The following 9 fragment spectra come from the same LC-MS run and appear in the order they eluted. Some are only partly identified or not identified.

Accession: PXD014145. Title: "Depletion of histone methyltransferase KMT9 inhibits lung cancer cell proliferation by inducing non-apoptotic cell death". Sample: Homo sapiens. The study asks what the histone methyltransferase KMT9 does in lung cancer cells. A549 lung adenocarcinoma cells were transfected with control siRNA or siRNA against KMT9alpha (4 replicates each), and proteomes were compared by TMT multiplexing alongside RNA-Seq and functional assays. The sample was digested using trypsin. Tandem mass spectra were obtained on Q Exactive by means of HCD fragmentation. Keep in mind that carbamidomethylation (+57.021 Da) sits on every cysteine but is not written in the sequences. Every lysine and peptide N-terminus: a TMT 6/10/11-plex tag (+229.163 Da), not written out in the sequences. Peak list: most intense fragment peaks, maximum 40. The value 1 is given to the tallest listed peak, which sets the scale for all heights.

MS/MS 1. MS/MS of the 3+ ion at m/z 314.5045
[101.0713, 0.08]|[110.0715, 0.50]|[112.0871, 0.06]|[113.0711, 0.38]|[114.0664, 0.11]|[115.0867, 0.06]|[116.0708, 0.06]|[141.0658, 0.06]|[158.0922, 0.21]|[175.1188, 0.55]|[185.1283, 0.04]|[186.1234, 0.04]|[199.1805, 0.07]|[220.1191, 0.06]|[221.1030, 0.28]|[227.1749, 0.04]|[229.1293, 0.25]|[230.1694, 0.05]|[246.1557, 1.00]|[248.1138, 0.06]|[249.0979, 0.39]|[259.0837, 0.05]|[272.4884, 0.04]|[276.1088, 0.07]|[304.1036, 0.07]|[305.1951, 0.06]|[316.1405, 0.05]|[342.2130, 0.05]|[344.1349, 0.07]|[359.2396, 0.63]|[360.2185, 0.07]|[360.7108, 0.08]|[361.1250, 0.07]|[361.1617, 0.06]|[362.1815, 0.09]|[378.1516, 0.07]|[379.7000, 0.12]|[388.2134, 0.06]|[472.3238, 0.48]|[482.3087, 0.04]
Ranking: unidentified

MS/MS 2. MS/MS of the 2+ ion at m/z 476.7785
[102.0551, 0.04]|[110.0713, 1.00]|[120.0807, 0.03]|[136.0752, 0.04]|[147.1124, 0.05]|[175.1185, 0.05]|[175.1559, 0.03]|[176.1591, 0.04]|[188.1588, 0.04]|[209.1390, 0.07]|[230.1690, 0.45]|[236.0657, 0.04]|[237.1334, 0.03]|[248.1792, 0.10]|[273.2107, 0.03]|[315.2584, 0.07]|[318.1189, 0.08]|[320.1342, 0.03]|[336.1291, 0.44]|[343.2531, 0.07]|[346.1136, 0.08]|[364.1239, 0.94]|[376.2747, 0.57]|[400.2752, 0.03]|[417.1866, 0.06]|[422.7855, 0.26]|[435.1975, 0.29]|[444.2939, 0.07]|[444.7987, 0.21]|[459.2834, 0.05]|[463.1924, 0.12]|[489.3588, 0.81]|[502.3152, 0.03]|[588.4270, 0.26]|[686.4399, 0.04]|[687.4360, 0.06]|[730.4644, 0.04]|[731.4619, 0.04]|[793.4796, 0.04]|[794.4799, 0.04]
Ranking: none found

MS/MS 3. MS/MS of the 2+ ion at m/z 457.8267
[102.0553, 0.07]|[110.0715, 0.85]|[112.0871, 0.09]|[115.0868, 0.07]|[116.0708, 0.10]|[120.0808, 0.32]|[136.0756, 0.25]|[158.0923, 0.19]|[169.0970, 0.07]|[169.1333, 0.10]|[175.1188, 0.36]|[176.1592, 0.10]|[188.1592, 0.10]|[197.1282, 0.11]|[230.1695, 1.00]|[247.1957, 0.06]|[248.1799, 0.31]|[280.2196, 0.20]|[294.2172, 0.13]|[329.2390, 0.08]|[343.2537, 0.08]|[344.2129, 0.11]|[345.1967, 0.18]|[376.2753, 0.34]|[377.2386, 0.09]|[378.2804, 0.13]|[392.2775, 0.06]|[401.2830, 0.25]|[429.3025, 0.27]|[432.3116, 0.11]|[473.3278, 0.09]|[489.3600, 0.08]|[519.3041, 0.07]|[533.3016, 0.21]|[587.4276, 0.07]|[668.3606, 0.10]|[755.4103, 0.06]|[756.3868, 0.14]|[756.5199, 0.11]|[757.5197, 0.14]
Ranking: not identified

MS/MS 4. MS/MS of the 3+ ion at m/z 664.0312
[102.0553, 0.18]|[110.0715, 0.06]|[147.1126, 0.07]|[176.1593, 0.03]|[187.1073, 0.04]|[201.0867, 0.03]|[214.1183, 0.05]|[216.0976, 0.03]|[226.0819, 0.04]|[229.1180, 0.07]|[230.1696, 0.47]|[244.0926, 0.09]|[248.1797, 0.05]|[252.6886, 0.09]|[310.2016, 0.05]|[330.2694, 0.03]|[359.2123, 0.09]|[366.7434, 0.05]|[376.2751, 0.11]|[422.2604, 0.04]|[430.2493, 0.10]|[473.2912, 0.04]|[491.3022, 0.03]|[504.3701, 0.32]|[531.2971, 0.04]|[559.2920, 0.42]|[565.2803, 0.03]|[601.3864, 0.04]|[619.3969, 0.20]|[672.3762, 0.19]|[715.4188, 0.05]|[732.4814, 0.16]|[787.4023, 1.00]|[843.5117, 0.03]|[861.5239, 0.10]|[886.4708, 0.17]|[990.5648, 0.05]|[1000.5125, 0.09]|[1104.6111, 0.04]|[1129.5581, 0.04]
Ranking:
* MPEWIGGESELRK 0.50
Fragment ions:
376.2751: y(1)
861.5239: y(5)
990.5648: y(6)
1104.6111: y(8)
886.4708: b(5)
1000.5125: b(7)
1129.5581: b(8)
843.5117: y(5)-H2O
422.2604: y(5)-H2O^2
102.0553: Imm-E
230.1696: intact tag

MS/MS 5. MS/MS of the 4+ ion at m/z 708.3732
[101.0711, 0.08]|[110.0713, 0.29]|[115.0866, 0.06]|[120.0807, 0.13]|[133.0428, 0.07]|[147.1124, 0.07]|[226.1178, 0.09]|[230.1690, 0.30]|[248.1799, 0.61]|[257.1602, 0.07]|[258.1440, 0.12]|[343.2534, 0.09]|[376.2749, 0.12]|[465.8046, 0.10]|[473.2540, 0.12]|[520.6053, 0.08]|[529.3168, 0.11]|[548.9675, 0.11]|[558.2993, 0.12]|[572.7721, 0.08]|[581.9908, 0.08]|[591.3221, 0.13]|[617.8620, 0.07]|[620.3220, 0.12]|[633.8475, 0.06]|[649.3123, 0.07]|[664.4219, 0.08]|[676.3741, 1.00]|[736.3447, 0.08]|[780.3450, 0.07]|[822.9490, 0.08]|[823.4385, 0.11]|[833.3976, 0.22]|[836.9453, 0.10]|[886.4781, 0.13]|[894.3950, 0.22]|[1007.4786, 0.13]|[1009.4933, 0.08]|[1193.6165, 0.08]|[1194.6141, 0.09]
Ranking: no reliable match

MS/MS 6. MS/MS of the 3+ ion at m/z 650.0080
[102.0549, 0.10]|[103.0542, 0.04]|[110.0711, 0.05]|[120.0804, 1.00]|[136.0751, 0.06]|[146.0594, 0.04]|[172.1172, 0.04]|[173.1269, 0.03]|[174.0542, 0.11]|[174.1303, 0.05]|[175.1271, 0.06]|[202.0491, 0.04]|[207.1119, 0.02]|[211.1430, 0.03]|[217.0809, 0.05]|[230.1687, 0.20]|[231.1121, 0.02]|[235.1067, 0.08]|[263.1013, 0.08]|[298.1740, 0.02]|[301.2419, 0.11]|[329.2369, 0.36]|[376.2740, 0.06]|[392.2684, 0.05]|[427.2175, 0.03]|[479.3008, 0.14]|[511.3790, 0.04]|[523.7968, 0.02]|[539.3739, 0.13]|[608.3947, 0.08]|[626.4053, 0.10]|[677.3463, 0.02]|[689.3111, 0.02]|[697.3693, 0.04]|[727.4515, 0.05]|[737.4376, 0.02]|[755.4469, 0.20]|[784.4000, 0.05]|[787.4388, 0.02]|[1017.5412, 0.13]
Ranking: unassigned

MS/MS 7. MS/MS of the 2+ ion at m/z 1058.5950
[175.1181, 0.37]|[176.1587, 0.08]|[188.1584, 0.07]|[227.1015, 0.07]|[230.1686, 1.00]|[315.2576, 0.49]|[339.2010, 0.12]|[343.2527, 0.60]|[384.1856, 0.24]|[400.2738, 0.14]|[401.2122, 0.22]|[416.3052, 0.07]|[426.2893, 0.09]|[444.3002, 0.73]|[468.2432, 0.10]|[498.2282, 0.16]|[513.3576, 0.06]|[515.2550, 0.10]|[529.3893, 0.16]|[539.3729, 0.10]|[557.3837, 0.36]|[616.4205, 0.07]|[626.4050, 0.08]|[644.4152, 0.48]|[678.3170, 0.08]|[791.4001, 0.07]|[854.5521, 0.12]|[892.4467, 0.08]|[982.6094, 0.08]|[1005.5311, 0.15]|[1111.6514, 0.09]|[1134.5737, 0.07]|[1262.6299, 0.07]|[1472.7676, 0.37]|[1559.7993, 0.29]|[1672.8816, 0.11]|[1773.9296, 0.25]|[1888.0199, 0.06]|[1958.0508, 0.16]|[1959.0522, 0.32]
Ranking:
* ITISPLQELTLYNPER 0.99
Calculated mass: 2115.1779 Da
Fragment ions:
175.1181: y(1)
401.2122: y(3)
515.2550: y(4)
678.3170: y(5)
791.4001: y(6)
892.4467: y(7)
1005.5311: y(8)
1134.5737: y(9)
1262.6299: y(10)
1472.7676: y(12)
1559.7993: y(13)
1672.8816: y(14)
1773.9296: y(15)
343.2527: b(1)
444.3002: b(2)
557.3837: b(3)
644.4152: b(4)
854.5521: b(6)
982.6094: b(7)
1111.6514: b(8)
384.1856: y(3)-NH3
498.2282: y(4)-NH3
426.2893: b(2)-H2O
539.3729: b(3)-H2O
626.4050: b(4)-H2O
315.2576: a(1)
416.3052: a(2)
529.3893: a(3)
616.4205: a(4)
227.1015: int. PE
339.2010: int. PLQ
468.2432: int. PLQE
230.1686: intact tag

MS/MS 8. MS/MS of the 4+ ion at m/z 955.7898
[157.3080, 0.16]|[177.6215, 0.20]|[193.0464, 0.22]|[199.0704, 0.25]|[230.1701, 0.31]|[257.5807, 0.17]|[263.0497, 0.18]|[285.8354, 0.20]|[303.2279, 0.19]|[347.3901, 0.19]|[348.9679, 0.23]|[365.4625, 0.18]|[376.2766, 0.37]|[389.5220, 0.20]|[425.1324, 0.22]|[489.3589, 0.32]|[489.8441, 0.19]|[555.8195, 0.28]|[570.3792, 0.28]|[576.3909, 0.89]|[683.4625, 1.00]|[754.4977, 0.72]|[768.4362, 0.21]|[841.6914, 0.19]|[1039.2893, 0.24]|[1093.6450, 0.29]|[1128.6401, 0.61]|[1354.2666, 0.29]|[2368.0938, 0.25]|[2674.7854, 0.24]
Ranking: not identified

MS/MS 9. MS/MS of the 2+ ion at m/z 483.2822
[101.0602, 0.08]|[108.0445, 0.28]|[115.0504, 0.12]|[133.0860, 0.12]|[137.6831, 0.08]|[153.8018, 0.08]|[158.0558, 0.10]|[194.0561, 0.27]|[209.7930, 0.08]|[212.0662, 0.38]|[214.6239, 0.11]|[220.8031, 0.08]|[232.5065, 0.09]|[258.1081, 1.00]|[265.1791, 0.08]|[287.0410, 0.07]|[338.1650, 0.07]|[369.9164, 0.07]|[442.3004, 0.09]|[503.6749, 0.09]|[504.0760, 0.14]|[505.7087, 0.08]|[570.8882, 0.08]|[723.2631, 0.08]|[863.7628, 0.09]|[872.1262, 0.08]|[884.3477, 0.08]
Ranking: none found